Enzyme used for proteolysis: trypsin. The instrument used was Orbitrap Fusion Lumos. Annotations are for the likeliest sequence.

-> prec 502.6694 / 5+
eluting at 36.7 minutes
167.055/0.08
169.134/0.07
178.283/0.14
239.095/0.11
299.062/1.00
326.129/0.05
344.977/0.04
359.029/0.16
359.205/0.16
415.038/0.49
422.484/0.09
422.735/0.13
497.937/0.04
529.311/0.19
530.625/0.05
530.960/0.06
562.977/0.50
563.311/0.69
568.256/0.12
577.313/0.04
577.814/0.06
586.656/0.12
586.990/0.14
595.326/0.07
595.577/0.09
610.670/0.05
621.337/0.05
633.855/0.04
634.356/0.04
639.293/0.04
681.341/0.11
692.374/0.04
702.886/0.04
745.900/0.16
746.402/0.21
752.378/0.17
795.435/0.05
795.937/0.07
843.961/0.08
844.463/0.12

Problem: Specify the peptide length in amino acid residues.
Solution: Its length is 22 residues.

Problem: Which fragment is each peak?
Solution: b3 at 326.129 | y3 at 359.205 | y5 at 529.311 | y13+++ at 530.625 | y13+++ isotope at 530.960 | y14+++ at 562.977 | y14+++ isotope at 563.311 | b5 at 568.256 | y9++ at 577.313 | y9++ isotope at 577.814 | y15+++ at 586.656 | y15+++ isotope at 586.990 | y10++ at 633.855 | y10++ isotope at 634.356 | b6 at 681.341 | y12++ at 745.900 | y12++ isotope at 746.402 | b7 at 752.378 | y13++ at 795.435 | y13++ isotope at 795.937 | y14++ at 843.961 | y14++ isotope at 844.463

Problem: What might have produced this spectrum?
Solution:
- MGHIELAAPVSHIWYFKGIPSR	near certain

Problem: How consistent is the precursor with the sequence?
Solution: The error is +0.2 ppm, given a calculated m/z of 502.6693.

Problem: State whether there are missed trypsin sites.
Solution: 1; cleavage was missed after K17.

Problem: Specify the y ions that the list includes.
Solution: y3, y5, y9, y10, y12, y13, y14 and y15.